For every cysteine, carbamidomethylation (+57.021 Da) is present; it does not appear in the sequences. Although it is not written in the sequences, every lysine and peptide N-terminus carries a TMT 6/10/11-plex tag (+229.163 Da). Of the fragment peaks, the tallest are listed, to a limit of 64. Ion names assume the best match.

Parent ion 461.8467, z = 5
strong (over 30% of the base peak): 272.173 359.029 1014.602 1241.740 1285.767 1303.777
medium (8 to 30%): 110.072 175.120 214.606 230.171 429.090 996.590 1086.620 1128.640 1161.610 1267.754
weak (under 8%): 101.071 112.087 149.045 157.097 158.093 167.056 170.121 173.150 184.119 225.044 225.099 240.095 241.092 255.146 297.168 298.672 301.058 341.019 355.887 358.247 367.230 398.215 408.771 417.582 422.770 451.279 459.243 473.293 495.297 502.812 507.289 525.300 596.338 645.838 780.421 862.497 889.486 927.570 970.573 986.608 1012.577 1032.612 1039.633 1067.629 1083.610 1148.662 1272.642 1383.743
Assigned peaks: 175.120 [y1], 862.497 [y5], 1161.610 [y8], 367.230 [b1], 184.119 [b1++], 525.300 [b3], 596.338 [b4], 298.672 [b4++], 780.421 [b6], 459.243 [b7++], 158.093 [y1-NH3], 1272.642 [y9-NH3], 507.289 [b3-H2O], 101.071 [imm. Q], 110.072 [imm. H], 112.087 [imm. R-NH3], 230.171 [cleaved tag]
First choice: HASAPSHVQPSDSEKNR
Probability: 90%
PTMs: only the fixed ones; Chemical formula: C91[13C]8H159N29[15N]2O32; Mass error: -0.2 ppm; Backbone bonds with an ion: 8 of 16; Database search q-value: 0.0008; Taxon: Homo sapiens

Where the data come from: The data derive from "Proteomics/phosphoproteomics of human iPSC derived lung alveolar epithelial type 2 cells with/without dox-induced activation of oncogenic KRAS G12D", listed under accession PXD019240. The sample material stems from Homo sapiens. Proteolysis was carried out with trypsin. MS used: Q Exactive HF-X. Peaks come from MaxQuant's processed lists, in which most multiply charged fragments are given as 1+.